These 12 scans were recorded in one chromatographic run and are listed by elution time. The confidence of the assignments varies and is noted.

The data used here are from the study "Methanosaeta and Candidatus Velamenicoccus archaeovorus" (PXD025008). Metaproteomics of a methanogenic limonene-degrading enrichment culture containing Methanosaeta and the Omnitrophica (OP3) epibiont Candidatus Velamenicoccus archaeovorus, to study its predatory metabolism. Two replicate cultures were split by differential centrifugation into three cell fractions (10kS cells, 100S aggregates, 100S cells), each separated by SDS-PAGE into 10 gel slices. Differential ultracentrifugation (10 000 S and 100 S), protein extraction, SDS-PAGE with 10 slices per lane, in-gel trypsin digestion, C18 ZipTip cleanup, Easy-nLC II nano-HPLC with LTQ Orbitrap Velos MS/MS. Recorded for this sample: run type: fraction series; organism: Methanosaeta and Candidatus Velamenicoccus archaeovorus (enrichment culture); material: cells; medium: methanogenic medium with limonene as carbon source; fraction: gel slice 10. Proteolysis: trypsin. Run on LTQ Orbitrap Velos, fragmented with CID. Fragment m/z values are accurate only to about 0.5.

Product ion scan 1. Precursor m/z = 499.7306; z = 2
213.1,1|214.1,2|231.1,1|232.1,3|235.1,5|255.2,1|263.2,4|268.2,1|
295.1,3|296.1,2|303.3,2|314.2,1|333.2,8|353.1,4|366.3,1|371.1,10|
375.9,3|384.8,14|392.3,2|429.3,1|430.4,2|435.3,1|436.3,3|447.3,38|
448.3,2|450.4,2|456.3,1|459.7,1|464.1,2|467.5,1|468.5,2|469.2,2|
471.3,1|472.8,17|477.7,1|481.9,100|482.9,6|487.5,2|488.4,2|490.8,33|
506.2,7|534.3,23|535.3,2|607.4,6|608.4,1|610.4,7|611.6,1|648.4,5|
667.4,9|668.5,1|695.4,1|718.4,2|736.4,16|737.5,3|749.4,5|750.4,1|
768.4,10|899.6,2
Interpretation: ETTGYNTGR [confident, 99%]
Precursor error: +0.2 ppm
Explained intensity: 44%
Stretches of unproven order: E1-T2, G8-R9
Labelled peaks: 232.1 is y2, 333.2 is y3, 371.1 is b4-H2O, 384.8 is y7++, 447.3 is y4, 448.3 is y4 iso1, 490.8 is precursor-H2O++, 534.3 is b5-H2O, 535.3 is b5-H2O iso1, 610.4 is y5, 611.6 is y5 iso1, 648.4 is b6-H2O, 667.4 is y6, 668.5 is y6 iso1, 749.4 is b7-H2O, 768.4 is y7

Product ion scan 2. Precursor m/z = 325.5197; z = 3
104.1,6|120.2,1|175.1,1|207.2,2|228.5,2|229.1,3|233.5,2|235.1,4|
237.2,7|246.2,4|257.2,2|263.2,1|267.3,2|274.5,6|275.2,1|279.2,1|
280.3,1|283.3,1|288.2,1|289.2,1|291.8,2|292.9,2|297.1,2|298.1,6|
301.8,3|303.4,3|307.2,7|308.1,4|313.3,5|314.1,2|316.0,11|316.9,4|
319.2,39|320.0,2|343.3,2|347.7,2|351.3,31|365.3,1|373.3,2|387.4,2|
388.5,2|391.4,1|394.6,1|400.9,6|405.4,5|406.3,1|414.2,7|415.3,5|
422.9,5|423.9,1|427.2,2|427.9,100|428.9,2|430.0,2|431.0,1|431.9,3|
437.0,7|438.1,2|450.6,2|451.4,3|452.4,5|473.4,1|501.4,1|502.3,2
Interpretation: unknown

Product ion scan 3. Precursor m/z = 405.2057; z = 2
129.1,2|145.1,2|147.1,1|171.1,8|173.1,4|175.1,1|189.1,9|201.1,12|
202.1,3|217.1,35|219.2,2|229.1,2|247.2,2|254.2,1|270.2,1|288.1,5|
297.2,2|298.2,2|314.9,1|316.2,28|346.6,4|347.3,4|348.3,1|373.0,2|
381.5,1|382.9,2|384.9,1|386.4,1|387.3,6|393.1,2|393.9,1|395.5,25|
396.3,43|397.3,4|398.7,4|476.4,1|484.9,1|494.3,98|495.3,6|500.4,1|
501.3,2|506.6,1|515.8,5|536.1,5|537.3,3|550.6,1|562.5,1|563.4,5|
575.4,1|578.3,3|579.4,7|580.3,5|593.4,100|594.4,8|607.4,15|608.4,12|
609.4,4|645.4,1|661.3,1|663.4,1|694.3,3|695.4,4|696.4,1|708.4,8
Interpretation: TDVPYSK [leaning, 80%]; else another sequence or form [doubtful, 20%]
Labelled peaks: 129.1 is y1-H2O, 189.1 is a2, 217.1 is b2, 297.2 is y5++, 316.2 is b3, 396.3 is precursor-H2O++, 494.3 is y4, 495.3 is y4 iso1, 593.4 is y5, 594.4 is y5 iso1, 708.4 is y6

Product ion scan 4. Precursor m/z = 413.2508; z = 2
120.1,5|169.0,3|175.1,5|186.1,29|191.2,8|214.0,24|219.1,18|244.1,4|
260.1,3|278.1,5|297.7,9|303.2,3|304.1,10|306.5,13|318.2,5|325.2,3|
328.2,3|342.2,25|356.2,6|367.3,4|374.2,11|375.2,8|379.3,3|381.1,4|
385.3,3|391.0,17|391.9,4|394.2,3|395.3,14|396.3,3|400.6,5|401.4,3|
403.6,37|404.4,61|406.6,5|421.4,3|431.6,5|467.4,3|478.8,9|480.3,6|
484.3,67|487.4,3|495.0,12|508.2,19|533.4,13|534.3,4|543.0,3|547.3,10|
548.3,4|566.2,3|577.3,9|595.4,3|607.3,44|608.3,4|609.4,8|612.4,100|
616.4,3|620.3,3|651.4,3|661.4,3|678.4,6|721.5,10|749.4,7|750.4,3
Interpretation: NVQPVLR [tentative, 55%]; else another sequence or form [tentative, 45%]
Labelled peaks: 175.1 is y1, 186.1 is a2, 214.0 is b2, 325.2 is b3-NH3, 342.2 is b3, 404.4 is precursor-H2O++, 467.4 is y4-NH3, 484.3 is y4, 595.4 is y5-NH3, 612.4 is y5, 651.4 is b6

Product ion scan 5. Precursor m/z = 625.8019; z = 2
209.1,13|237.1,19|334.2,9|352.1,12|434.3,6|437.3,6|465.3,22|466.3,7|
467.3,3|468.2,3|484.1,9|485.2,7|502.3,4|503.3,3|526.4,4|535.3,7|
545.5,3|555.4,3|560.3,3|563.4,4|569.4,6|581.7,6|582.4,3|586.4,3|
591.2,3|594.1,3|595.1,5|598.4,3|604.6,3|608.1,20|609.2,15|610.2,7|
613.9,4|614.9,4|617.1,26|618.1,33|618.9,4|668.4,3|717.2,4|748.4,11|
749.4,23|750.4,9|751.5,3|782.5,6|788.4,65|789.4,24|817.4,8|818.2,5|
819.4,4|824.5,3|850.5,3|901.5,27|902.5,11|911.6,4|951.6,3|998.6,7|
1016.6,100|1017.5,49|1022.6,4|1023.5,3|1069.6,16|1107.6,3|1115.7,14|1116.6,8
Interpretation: unassigned

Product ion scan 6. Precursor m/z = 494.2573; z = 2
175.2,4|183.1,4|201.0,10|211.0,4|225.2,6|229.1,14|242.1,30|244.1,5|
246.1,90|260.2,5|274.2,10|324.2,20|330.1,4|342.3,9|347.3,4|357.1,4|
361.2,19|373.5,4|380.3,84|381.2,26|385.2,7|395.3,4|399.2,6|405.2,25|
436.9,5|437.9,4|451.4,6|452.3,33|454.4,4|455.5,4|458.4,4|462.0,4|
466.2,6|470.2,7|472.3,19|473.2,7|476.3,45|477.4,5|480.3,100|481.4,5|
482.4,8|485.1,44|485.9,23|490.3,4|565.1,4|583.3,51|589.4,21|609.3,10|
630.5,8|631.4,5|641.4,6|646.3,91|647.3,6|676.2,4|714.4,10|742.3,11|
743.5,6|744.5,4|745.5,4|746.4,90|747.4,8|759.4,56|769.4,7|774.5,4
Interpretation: EVLGVEDAR [fairly confident, 95%]
Precursor error: -3.3 ppm
Explained intensity: 55%
Stretches of unproven order: E1-V2
Labelled peaks: 175.2 is y1, 201.0 is a2, 229.1 is b2, 246.1 is y2, 324.2 is b3-H2O, 342.3 is b3, 361.2 is y3, 380.3 is y7++, 399.2 is b4, 472.3 is y4-H2O, 480.3 is b5-H2O, 481.4 is b5-H2O iso1, 485.1 is precursor-H2O++, 490.3 is y4, 589.4 is y5, 609.3 is b6-H2O, 646.3 is y6, 647.3 is y6 iso1, 714.4 is a7, 742.3 is b7, 759.4 is y7

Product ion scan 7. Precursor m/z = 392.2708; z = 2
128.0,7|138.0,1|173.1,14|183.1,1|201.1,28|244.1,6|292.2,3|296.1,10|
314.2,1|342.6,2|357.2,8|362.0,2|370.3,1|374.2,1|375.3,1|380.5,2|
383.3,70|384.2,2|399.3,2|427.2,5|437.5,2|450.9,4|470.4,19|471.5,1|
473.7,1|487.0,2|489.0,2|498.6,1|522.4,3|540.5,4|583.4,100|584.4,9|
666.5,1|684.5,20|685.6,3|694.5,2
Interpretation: VTLLLPK [fairly confident, 90%]
Precursor error: +0.6 ppm
Explained intensity: 89%
Stretches of unproven order: P6-K7
Labelled peaks: 173.1 is a2, 201.1 is b2, 244.1 is y2, 292.2 is y5++, 296.1 is b3-H2O, 357.2 is y3, 383.3 is precursor-H2O++, 427.2 is b4, 470.4 is y4, 471.5 is y4 iso1, 522.4 is b5-H2O, 540.5 is b5, 583.4 is y5, 584.4 is y5 iso1, 684.5 is y6, 685.6 is y6 iso1

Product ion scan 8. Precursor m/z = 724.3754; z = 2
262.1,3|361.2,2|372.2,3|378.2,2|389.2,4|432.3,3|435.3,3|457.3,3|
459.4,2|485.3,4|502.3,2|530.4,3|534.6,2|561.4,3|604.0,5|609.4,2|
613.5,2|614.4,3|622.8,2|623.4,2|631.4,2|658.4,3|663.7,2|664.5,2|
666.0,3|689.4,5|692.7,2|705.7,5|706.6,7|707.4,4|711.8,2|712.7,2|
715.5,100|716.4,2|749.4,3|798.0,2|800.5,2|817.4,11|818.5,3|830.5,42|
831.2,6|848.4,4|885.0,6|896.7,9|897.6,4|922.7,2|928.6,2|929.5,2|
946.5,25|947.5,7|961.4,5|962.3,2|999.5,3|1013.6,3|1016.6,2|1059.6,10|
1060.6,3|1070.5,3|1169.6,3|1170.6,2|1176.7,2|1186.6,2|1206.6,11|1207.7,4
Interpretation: none found

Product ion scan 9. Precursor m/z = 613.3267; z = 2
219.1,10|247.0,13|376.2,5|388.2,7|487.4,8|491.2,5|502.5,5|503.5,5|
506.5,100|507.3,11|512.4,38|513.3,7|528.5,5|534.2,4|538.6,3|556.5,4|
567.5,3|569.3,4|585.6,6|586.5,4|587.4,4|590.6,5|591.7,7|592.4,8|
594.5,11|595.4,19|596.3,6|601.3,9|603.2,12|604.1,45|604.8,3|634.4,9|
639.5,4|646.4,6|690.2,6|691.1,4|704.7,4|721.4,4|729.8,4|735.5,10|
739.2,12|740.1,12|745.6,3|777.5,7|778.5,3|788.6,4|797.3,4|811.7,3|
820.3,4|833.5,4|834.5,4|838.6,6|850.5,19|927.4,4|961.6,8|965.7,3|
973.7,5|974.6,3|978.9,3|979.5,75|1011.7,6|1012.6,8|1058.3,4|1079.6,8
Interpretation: DFLDTVFQLK [leaning, 65%]; else another sequence or form [doubtful, 35%]
Labelled peaks: 376.2 is b3, 388.2 is y3, 491.2 is b4, 592.4 is b5, 604.1 is precursor-H2O++, 634.4 is y5, 735.5 is y6, 833.5 is y7-NH3, 838.6 is b7, 850.5 is y7, 1079.6 is b9

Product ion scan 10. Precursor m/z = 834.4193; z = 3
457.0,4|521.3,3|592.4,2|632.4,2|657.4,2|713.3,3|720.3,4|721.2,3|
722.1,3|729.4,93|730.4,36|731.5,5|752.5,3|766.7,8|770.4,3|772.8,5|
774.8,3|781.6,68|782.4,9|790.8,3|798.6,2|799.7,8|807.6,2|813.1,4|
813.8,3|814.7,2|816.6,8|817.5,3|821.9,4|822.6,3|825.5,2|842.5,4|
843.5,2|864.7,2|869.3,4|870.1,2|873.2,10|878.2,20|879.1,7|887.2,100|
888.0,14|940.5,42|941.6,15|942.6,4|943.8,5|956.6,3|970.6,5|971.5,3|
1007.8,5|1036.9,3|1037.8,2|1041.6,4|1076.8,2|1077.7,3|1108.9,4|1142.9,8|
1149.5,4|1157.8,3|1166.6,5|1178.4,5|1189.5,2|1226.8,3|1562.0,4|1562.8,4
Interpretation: GIDTTKNPIPFEM[Oxidation]AQIPGPEMAK [tentative, 55%]; else AVDTTKNPIPFEM[Oxidation]AQIPGPEMAK [doubtful, 30%]
More than one sequence is compatible with the scan.
Labelled peaks (top candidate): 521.3 is y10++, 632.4 is y6, 657.4 is b12++, 729.4 is y7, 781.6 is y14++, 842.5 is y8, 843.5 is y8 iso1, 878.2 is b16-H2O++ or y16-NH3++, 887.2 is b16++, 940.5 is b9, 941.6 is b9 iso1, 970.6 is y9, 971.5 is y9 iso1, 1007.8 is y18++, 1041.6 is y10, 1142.9 is b21++

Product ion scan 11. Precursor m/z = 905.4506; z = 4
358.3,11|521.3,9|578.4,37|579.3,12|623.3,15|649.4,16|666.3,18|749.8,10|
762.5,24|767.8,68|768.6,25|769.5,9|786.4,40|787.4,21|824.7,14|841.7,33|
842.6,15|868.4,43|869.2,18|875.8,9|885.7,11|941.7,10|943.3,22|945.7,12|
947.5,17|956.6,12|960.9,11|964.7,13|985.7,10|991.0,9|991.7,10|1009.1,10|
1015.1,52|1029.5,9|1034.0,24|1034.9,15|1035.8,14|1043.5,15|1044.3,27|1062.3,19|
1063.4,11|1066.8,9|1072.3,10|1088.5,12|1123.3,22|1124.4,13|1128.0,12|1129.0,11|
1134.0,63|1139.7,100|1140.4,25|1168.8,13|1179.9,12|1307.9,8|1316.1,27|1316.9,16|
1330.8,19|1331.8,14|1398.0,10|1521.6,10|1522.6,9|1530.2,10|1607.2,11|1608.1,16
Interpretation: none found

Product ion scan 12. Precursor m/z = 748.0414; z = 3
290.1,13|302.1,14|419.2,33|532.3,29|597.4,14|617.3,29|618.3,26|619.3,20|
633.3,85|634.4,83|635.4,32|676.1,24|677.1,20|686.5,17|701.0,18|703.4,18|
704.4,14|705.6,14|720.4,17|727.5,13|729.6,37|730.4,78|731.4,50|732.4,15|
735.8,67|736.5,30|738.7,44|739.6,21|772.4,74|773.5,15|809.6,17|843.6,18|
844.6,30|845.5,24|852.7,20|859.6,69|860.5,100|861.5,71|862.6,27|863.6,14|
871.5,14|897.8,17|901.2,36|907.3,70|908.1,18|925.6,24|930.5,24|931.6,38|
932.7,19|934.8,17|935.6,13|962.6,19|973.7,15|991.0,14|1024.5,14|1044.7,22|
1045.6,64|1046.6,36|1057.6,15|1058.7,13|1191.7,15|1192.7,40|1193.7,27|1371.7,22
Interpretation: none found